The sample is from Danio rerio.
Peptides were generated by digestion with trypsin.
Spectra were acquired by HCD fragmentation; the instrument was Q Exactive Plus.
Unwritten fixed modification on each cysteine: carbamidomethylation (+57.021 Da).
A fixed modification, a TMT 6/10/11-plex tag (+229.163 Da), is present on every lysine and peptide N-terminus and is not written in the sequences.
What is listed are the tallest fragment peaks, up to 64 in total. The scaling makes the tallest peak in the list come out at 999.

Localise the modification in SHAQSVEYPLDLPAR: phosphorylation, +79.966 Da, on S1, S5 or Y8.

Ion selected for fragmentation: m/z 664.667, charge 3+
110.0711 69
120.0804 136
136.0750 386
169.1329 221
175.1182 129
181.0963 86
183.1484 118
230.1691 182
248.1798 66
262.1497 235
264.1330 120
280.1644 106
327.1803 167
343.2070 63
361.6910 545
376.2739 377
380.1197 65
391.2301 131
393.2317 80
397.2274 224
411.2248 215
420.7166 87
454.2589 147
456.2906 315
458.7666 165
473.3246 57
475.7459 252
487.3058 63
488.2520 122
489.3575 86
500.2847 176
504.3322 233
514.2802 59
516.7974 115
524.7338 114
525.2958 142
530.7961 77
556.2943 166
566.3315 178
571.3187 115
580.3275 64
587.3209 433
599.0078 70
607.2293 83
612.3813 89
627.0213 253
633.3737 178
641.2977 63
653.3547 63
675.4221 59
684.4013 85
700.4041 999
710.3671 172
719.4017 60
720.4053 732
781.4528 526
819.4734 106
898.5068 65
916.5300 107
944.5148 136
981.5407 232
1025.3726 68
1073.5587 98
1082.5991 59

The assignment to S5 agrees with b7^2 at 524.7338, y8 at 944.5148 and y9 at 1073.5587, while the assignment to Y8 does not. A fit to b4^2 at 327.1803, b2 at 454.2589 and b3 at 525.2958 is obtained with S5 and not with S1. The modification is on S5: SHAQS[Phospho]VEYPLDLPAR.

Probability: 0.99
Matched peaks:
* 110.0711 = imm. H
* 136.0750 = imm. Y
* 175.1182 = y1
* 230.1691 = tag ion
* 327.1803 = b4^2
* 343.2070 = y3
* 361.6910 = b5-98^2
* 391.2301 = y7^2
* 411.2248 = b6-98^2
* 454.2589 = b2
* 456.2906 = y4
* 475.7459 = b7-98^2
* 524.7338 = b7^2
* 525.2958 = b3
* 571.3187 = y5
* 653.3547 = b4
* 684.4013 = y6
* 781.4528 = y7
* 944.5148 = y8
* 1073.5587 = y9